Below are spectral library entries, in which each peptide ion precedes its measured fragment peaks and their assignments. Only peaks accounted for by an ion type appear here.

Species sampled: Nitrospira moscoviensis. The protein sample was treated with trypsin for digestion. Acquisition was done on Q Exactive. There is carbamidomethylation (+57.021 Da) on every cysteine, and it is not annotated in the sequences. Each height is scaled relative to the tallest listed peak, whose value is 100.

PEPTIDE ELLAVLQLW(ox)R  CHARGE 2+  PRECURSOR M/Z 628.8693
102.056 11 a(1)
143.117 12 int. AV-CO
157.133 15 int. LA-CO
171.112 10 int. AV
175.118 40 y(1)
185.128 22 int. LA
213.159 10 int. VL
215.138 100 a(2)
225.122 17 b(2)-H2O
227.175 9 int. LL
243.132 75 b(2)
284.196 12 int. LAV
338.204 38 b(3)-H2O
356.215 11 b(3)
360.164 12 y(2)-NH3
377.192 15 y(2)
409.241 12 b(4)-H2O
490.275 15 y(3)
618.334 40 y(4)
731.416 69 y(5)
830.485 43 y(6)
901.519 62 y(7)
Estimated confidence: probable, 90%

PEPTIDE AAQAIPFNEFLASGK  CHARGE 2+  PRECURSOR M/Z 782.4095
115.086 13 a(2)
120.080 15 F immonium
129.101 18 y(1)-H2O
143.081 17 b(2)
157.132 14 int. AI-CO
185.128 14 int. AI
200.102 23 int. AQ
271.139 90 b(3)
291.165 11 y(3)
313.185 9 int. QAI
342.176 100 b(4)
359.170 9 int. PFN
362.202 16 y(4)
410.240 21 int. QAIP
622.356 13 y(6)
635.281 15 int. PFNEF
1109.561 66 y(10)
Estimated confidence: secure, 99%

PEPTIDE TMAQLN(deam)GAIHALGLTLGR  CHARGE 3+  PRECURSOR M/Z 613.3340
175.118 15 y(1)
205.100 100 a(2)
233.094 63 b(2)
244.091 27 int. N(deam)GA
469.280 29 y(9)^2
589.853 14 y(12)^2
590.357 16 y(12)^2 M+1
616.374 36 y(6)
647.367 28 y(13)^2
703.905 25 y(14)^2
729.455 34 y(7)
759.423 20 y(15)-NH3^2
800.492 55 y(8)
937.555 62 y(9)
1293.721 21 y(13)
Estimated confidence: secure, 98%

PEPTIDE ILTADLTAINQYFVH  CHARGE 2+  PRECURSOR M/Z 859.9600
120.080 42 F immonium
136.075 34 Y immonium
156.076 94 y(1)
173.091 20 int. TA
199.180 100 a(2)
215.138 43 int. LT
227.175 69 b(2)
228.133 16 int. IN
243.107 31 int. NQ
255.144 62 y(2)
288.118 53 int. TAD
310.212 36 b(3)-H2O
328.223 19 b(3)
330.166 17 int. DLT
381.252 15 b(4)-H2O
401.202 44 int. LTAD
402.213 39 y(3)
406.171 21 int. NQY
514.283 16 b(5)
565.276 24 y(4)
652.314 18 y(11)-NH3^2
676.307 16 y(5)-NH3
807.371 32 y(6)
1092.537 22 y(9)
Estimated confidence: secure, 99%